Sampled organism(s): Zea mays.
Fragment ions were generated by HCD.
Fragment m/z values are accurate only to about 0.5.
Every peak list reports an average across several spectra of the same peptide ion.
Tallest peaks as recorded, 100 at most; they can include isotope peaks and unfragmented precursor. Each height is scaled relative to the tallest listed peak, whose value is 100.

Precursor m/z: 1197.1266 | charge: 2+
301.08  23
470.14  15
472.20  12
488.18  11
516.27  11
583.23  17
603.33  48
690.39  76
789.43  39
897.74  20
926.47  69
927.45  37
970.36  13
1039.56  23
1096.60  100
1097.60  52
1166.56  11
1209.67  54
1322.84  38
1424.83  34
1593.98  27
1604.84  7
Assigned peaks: 488.18 is y4-18, 583.23 is b6-17, 603.33 is y5, 690.39 is y6, 789.43 is y7, 897.74 is y17^2, 926.47 is y8, 927.45 is y8 iso1, 970.36 is b10, 1039.56 is y9, 1096.60 is y10, 1097.60 is y10 iso1, 1166.56 is b12-18, 1209.67 is y11, 1322.84 is y12, 1593.98 is y15, 1604.84 is b16
Proposed peptide: [Acetyl]-ADAGNEAEGLTLLGLHVSPFALR
Probability: 0.99
PTMs: acetylation on the N-terminus
Chemical formula: C106H169N29O34
Monoisotopic mass: 2392.2387 Da
Share of listed intensity explained: 87%
Backbone bonds with an ion: 11 of 22
Residues whose order the peaks leave open: A1-E6, A7-E8, G9-L10, P19-R23